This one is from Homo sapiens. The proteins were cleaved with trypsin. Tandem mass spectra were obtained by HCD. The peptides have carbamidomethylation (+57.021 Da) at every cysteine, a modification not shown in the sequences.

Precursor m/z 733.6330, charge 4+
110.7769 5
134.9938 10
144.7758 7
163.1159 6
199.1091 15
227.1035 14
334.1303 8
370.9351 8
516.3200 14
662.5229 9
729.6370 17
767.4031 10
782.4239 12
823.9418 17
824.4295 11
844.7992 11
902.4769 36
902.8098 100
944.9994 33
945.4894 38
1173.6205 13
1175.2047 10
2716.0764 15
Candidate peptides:
1. PESSSVLTELDKIEGVFERPSDEVIR, 60%
2. something else, 40%
Measured neutral mass: 2930.503 Da
Annotated peaks:
199.1091: a2
227.1035: b2
516.3200: y4
782.4239: y20^3+
902.4769: y24^3+
902.8098: y24^3+ M+1
944.9994: y16^2+
945.4894: y25^3+